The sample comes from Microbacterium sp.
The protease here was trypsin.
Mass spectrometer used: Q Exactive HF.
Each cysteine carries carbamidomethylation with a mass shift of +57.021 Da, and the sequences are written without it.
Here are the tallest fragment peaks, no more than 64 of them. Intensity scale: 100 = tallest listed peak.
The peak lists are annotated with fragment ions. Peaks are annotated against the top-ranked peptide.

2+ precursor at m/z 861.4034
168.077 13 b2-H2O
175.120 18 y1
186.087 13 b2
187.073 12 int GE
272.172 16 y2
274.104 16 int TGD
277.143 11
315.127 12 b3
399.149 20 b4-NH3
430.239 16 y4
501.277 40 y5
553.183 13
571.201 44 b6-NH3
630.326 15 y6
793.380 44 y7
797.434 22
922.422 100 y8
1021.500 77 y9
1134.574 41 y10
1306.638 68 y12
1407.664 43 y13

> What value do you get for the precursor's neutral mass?
First m/z − 1.00728, then × 2: 1720.792 Da.

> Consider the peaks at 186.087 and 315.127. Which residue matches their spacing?
The peaks are 129.040 apart, matching glutamate (E) with residue mass 129.043.

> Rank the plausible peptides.
QGETGDLVEYEAGTPR - 99%

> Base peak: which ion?
The identity of the m/z 922.422 peak is y8: the last 8 residues (EYEAGTPR), charge 1+.

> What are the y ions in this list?
y1, y2, y4, y5, y6, y7, y8, y9, y10, y12 and y13.

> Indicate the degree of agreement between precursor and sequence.
Theoretical m/z = 861.4025, thus error = +1.1 ppm.

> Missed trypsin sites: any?
None.